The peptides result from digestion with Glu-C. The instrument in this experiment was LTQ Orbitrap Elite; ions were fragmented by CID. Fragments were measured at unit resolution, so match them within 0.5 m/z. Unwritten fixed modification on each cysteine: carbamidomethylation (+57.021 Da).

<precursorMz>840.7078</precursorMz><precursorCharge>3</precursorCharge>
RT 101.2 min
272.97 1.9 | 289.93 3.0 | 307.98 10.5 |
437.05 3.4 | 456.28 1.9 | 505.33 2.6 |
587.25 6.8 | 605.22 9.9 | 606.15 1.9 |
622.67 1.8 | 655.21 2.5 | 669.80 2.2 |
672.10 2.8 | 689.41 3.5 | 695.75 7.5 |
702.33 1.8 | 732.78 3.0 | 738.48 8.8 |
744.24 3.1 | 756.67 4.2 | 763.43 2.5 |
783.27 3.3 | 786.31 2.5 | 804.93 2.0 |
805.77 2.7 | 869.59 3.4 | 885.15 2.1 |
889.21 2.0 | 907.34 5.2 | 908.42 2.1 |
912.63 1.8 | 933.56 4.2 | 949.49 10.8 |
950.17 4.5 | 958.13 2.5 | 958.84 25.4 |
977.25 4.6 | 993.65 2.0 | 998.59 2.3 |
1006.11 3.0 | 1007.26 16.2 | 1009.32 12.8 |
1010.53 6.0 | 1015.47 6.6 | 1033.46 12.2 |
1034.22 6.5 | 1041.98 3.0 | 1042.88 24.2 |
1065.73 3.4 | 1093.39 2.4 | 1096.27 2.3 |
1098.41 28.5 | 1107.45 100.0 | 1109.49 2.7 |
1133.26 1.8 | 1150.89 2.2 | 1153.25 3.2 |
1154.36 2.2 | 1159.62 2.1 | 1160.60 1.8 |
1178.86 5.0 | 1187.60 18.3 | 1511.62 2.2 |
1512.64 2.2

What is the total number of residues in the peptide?
Peptide length = 24 residues.

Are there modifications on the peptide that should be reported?
None to report.

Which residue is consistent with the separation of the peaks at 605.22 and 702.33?
The spacing comes out at 97.11. That corresponds to proline (P), residue mass 97.05.

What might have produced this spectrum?
AMGMTLPGSSSYLAGSPEKFAECE (confidence 0.99)

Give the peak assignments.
[(289.93, "y2-H2O"), (307.98, "y2"), (437.05, "y3"), (505.33, "y8++"), (587.25, "b6-H2O"), (605.22, "b6"), (606.15, "b6 iso1"), (655.21, "y5"), (702.33, "b7"), (783.27, "y6"), (869.59, "b18++"), (949.49, "y18-H2O++"), (958.84, "y18++"), (1007.26, "b20++"), (1009.32, "y8"), (1033.46, "b21-H2O++"), (1042.88, "b21++"), (1065.73, "y20++"), (1096.27, "y9"), (1098.41, "b22-NH3++ or b22-H2O++"), (1107.45, "b22++"), (1153.25, "y10"), (1154.36, "y10 iso1"), (1159.62, "y22++"), (1511.62, "b16"), (1512.64, "b16 iso1")]

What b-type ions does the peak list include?
b6, b7, b16, b18, b20, b21 and b22.

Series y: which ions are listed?
y2, y3, y5, y6, y8, y9, y10, y18, y20 and y22.

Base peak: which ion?
Ion: b22++. m/z: 1107.45. Corresponds to the first 22 residues (AMGMTLPGSSSYLAGSPEKFAE), charge 2+.